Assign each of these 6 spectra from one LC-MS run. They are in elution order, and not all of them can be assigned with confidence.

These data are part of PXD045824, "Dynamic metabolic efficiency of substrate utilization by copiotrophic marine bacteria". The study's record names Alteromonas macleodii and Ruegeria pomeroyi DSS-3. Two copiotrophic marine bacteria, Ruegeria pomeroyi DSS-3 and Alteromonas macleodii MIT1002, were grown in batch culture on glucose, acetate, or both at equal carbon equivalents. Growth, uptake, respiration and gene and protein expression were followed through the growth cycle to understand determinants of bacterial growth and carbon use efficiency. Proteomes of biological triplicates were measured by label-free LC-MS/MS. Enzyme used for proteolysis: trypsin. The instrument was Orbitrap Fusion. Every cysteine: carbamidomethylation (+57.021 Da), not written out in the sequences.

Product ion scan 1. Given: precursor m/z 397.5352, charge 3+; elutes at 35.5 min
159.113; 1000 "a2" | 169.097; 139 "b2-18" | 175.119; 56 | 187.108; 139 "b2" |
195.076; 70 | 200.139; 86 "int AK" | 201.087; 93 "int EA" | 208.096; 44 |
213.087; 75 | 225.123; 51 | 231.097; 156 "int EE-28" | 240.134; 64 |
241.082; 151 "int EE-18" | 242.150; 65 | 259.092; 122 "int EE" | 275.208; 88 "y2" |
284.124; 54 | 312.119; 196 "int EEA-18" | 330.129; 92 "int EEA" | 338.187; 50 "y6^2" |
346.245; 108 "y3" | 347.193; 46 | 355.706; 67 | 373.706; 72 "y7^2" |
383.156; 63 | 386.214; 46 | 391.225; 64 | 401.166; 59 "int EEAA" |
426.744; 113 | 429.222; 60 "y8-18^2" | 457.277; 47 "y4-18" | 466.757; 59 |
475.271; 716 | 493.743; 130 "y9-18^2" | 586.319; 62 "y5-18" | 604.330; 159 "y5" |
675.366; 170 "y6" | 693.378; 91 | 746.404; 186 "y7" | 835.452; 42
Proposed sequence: SVEEAAEEAKK (99%)
Calculated monoisotopic mass: 1189.5826 Da
Order not fixed by the main ion series: S1-V2

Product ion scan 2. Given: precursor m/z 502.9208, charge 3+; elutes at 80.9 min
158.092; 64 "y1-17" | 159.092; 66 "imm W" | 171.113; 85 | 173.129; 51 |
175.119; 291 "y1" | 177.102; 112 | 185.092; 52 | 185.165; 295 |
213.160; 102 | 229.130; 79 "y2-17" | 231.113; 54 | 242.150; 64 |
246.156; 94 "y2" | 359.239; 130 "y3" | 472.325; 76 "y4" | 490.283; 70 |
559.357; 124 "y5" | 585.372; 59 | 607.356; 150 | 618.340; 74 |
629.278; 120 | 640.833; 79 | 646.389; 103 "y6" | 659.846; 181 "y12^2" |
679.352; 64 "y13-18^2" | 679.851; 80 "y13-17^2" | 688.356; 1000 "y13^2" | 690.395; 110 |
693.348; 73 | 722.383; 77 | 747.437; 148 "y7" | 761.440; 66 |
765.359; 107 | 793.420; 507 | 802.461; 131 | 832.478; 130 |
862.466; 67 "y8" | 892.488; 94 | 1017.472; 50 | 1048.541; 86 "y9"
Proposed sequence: MGGGRWDTSSLLAR (99%)
Calculated monoisotopic mass: 1505.7409 Da
Order not fixed by the main ion series: G3-R5

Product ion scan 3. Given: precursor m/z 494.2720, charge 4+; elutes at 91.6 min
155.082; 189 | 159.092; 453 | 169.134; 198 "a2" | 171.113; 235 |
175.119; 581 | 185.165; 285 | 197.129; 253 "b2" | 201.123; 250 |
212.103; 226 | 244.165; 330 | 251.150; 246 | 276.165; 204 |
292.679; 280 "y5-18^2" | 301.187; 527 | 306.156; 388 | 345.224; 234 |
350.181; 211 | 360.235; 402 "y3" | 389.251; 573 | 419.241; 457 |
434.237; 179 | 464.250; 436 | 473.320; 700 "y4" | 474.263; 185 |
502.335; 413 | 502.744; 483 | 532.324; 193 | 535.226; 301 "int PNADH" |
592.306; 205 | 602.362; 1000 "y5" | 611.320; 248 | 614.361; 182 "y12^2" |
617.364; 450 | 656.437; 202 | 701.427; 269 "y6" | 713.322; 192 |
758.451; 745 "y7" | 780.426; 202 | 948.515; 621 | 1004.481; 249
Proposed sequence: VPNADHLGLEGLGVELGRK (90%)
Calculated monoisotopic mass: 1973.0694 Da
Order not fixed by the main ion series: V1-P2, N3-L7, G8-L12, G17-K19
Another precursor seems to contribute: IPAHLPAYDILTR, charge 3, m/z 493.95; its peaks: 175.119 y1, 276.165 y2, 389.251 y3, 419.241 b4, 502.335 y4, 532.324 b5, 617.364 y5, 780.426 y6, 948.515 y8

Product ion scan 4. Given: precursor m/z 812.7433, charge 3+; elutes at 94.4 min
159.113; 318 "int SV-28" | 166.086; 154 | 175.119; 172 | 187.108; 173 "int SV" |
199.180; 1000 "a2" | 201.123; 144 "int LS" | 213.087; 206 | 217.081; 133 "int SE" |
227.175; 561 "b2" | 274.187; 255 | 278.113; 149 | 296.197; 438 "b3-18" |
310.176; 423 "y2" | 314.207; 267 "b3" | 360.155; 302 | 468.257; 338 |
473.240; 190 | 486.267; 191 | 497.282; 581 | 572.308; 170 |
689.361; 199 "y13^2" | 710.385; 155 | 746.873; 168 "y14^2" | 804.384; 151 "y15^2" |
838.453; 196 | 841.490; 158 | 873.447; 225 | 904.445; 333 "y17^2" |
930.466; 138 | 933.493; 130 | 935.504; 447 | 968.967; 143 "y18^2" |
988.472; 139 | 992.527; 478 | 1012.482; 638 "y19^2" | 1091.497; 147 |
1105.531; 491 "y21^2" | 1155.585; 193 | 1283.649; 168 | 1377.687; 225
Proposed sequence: LLSVSESLDDTGSDRGPVNALYK (90%)
Calculated monoisotopic mass: 2435.2180 Da
Order not fixed by the main ion series: S7-L8, T11-L21, Y22-K23
Another precursor seems to contribute: VPDFIPKDQIGAYGPGGNIPAGPR, charge 3, m/z 812.76; its peaks: 175.119 y1, 497.282 y5, 572.308 b5, 838.453 y9, 935.504 y10, 992.527 y11, 1155.585 y12, 1283.649 y14

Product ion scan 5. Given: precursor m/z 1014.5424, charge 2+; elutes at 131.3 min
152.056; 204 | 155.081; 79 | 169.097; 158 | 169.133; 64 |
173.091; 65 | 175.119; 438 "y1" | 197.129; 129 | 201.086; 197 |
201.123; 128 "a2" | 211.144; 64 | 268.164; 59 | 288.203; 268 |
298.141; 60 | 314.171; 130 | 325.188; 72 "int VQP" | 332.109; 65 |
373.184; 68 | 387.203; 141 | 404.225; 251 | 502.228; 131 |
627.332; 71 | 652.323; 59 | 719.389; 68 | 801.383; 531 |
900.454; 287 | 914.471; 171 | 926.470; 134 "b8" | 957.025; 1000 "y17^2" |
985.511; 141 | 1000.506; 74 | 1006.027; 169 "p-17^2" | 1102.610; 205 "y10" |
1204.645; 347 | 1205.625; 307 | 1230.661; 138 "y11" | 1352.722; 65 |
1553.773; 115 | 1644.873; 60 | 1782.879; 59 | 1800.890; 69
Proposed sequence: DLREQGVQPMALLSLMAR (60%)
Another precursor seems to contribute: EAELLAPFAADLPPGTLEGYALPQGDGTAR, charge 3, m/z 1014.18; its peaks: 201.086 b2, 404.225 y4, 627.332 b6, 801.383 y8, 914.471 y9, 985.511 y10

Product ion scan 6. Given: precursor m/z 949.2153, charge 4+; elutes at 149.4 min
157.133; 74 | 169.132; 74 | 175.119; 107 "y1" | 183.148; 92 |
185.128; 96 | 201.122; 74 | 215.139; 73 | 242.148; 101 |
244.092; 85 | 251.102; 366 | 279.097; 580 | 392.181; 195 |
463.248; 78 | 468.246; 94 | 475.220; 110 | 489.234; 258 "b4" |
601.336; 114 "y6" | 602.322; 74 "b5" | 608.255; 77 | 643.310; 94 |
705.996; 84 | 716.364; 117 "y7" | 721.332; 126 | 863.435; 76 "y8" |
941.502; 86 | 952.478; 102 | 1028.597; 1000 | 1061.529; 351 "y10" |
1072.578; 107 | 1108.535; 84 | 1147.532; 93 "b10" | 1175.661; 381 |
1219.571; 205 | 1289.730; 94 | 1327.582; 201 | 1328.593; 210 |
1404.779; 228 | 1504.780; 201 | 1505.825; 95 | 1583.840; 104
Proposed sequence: PYLDLPFDADAMLAGLKPWIECESPTFDAAAVNR (60%)
Another precursor seems to contribute: DYLTDLFPILELGTSAK, charge 2, m/z 948.50; its peaks: 279.097 b2, 392.181 b3, 463.248 y5, 608.255 b5, 1028.597 y10, 1175.661 y11